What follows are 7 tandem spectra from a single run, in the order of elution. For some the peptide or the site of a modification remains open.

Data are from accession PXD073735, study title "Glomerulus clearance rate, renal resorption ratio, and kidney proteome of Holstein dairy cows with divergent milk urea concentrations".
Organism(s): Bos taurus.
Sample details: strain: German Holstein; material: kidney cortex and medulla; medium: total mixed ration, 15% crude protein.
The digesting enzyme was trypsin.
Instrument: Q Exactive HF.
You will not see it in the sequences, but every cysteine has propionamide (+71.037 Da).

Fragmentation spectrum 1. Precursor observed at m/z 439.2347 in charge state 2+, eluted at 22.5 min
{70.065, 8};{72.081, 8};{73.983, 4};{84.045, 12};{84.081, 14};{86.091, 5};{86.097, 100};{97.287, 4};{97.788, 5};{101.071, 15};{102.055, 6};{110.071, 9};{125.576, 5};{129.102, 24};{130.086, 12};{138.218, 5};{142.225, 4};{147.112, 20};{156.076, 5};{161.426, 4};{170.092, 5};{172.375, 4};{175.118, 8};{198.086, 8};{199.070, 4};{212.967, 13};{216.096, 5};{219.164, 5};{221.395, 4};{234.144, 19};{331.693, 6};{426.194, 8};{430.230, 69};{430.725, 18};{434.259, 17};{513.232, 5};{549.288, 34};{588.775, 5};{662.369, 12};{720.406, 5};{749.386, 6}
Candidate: QSIDSLSK
Match probability: 85%
Other candidates: anything else 15%
Peak assignments: immonium L/I 86.097 | prec-H2O²⁺ 430.230 | y5 549.288 | y1-H2O 129.102 | y1 147.112 | y2 234.144 | prec-NH3²⁺ 430.725 | y4 434.259 | a1 101.071 | immonium K-NH3 84.081 | immonium Q-NH3 84.045 | y1-NH3 130.086 | y6 662.369 | b2-H2O 198.086 | b4-H2O 426.194 | b5-H2O 513.232 | b2 216.096 | b2-NH3 199.070

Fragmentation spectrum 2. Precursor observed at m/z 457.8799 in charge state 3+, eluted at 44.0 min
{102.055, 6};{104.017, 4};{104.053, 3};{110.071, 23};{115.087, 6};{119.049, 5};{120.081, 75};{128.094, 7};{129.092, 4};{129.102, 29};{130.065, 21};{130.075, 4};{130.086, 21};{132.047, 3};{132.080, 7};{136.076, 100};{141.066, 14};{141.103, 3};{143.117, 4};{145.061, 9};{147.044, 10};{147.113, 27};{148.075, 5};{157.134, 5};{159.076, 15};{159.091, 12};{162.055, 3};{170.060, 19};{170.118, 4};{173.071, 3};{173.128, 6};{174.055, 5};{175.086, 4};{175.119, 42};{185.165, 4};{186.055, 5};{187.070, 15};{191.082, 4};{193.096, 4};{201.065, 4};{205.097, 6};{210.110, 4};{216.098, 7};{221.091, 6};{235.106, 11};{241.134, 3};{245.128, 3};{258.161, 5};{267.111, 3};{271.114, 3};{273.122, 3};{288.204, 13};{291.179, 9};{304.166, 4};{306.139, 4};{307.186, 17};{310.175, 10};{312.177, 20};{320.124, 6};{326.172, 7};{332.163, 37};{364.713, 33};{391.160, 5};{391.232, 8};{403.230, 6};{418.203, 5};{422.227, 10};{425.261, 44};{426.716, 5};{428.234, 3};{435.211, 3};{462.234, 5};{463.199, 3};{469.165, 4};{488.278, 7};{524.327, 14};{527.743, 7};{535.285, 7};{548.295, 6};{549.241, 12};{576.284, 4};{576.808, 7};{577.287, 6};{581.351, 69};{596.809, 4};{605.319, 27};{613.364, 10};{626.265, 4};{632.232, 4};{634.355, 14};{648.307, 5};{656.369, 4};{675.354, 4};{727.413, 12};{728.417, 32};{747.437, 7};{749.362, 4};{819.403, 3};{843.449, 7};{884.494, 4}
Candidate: no reliable match
Some peaks fit a peptide that may have been co-isolated: YGGPNHIVGSPFK, 3+, precursor 458.24. Ions: y1 147.113 | b2 221.091 | y3 391.232 | y5 535.285 | b6 626.265 | y6 634.355 | y7 747.437 | y8 884.494

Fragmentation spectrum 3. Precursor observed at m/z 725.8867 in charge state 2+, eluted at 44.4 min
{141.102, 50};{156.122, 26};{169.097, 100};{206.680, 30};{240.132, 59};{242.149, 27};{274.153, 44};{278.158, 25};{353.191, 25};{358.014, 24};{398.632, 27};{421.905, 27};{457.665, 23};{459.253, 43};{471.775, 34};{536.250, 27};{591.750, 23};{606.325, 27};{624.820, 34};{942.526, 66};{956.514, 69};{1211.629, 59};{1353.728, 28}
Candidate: unknown

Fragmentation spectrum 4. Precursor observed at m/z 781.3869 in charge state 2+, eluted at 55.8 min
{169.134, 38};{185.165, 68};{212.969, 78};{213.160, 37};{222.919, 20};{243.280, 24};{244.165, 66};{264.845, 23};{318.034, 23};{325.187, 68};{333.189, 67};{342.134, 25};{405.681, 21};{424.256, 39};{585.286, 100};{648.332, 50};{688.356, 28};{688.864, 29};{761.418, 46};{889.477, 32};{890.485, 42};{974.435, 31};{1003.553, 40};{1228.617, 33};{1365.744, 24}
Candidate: no reliable match

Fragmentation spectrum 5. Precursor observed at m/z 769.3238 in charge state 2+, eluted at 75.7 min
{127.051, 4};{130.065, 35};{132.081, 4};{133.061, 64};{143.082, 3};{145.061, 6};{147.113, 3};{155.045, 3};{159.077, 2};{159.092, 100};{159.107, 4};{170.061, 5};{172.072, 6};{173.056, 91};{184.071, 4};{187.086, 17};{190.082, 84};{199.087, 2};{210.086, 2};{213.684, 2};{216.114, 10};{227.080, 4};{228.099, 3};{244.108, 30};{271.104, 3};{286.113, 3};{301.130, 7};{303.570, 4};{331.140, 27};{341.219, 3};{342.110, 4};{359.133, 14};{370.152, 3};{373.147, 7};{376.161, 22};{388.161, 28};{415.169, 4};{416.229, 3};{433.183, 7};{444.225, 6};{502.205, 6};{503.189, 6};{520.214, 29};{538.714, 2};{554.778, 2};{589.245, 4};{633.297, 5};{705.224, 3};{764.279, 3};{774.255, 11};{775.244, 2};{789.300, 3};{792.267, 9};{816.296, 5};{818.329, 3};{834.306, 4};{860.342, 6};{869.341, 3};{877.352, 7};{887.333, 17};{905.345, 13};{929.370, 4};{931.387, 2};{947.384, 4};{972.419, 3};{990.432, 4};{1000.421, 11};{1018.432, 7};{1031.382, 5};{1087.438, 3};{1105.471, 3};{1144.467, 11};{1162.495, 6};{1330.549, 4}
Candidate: unidentified

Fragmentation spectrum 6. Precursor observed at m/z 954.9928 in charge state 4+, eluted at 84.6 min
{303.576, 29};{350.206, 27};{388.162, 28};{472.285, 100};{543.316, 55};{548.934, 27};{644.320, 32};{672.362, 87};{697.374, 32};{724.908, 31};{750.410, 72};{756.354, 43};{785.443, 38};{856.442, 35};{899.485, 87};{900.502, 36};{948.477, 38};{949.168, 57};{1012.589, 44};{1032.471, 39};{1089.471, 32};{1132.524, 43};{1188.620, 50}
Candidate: unknown

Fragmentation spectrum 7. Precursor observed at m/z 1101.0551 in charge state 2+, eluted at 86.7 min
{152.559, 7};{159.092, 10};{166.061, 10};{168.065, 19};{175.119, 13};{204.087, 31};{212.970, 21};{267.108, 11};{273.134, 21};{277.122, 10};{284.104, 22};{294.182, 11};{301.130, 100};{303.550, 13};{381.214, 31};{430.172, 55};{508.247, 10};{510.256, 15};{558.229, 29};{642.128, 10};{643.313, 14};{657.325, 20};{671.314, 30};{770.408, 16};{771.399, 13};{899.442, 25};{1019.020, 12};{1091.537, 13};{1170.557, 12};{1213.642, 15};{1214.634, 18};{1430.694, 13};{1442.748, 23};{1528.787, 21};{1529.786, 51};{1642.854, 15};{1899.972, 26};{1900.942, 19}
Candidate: no peptide assigned